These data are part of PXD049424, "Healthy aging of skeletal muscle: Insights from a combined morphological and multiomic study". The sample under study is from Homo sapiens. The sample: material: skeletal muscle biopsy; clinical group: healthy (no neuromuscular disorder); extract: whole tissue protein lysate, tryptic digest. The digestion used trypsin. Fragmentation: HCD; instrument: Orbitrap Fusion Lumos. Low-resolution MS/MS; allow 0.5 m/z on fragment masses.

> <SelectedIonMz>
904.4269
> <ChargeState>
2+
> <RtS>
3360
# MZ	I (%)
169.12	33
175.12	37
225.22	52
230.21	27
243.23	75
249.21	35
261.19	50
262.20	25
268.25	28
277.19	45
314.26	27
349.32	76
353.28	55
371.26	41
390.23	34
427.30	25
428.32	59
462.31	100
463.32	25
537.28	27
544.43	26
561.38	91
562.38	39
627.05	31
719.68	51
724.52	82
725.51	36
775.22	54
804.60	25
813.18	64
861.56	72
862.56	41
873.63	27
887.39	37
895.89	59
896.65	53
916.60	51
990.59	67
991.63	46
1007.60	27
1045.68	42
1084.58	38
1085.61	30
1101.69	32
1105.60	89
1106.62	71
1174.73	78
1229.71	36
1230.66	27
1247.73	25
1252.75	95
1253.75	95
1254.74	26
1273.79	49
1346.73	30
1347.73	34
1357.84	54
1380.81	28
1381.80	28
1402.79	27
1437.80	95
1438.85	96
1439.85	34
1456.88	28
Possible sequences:
1. [+27.9949]-ITQGQFDEHYVLSSR [high]
PTMs: formylation on the N-terminus
Mass error: -8.0 ppm
Bonds covered: 13 of 14
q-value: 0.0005
From protein: Creatine kinase S-type, mitochondrial (CKMT2, P17540)
Measured neutral mass: 1806.839 Da
Assignments: 175.12 is y1+, 225.22 is b2-H2O+, 243.23 is b2+, 262.20 is y2+, 349.32 is y3+, 353.28 is b3-H2O+, 371.26 is b3+, 428.32 is b4+, 462.31 is y4+, 463.32 is y4+ M+1, 544.43 is y5-NH3+, 561.38 is y5+, 562.38 is y5+ M+1, 627.05 is y10++, 719.68 is y12++, 724.52 is y6+, 725.51 is y6+ M+1, 861.56 is y7+, 862.56 is y7+ M+1, 895.89 is parent-H2O++, 990.59 is y8+, 991.63 is y8+ M+1, 1084.58 is b9+, 1085.61 is b9+ M+1, 1105.60 is y9+, 1106.62 is y9+ M+1, 1247.73 is b10+, 1252.75 is y10+, 1346.73 is b11+, 1380.81 is y11+, 1381.80 is y11+ M+1, 1437.80 is y12+, 1438.85 is y12+ M+1